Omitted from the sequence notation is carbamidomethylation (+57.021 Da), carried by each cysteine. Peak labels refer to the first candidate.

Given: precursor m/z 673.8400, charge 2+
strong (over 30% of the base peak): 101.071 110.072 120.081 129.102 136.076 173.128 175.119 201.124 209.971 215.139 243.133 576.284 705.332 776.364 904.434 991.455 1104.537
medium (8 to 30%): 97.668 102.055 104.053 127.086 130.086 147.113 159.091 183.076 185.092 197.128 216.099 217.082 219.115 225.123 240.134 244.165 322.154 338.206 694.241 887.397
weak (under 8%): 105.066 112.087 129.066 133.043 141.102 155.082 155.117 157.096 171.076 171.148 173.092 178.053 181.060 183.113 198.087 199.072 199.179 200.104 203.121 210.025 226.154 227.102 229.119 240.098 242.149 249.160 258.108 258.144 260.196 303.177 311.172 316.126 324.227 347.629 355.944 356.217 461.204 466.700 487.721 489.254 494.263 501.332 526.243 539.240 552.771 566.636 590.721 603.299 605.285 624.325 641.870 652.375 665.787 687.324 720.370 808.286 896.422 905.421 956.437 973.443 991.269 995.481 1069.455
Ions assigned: 175.119: y(1), 303.177: y(2), 489.254: y(3), 576.284: y(4), 705.332: y(5), 776.364: y(6), 904.434: y(7), 991.455: y(8), 1104.537: y(9), 552.771: y(9)(2+), 243.133: b(2), 356.217: b(3), 687.324: y(5)-H2O, 887.397: y(7)-NH3, 973.443: y(8)-H2O, 487.721: y(8)-NH3(2+), 225.123: b(2)-H2O, 338.206: b(3)-H2O, 624.325: b(6)-H2O, 102.055: a(1), 215.139: a(2), 173.128: internal LS-CO, 183.113: internal LS-H2O, 198.087: internal SQ-H2O, 199.072: internal ES-H2O, 200.104: internal QA, 201.124: internal LS, 216.099: internal SQ, 217.082: internal ES, 101.071: immonium Q, 112.087: immonium R-NH3, 159.091: immonium W
Candidate: ELLSQAESWQR
P(correct): 99%
Modified residues: none
Elemental formula: C58H91N17O20
Calculated mass: 1345.6626 Da
Error: +2.1 ppm
Share of listed intensity explained: 55%
Bonds covered: 9 of 10
Protein's organism: Homo sapiens
Observed mass: 1345.665 Da

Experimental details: The sample derives from Homo sapiens. Fragmentation used: HCD.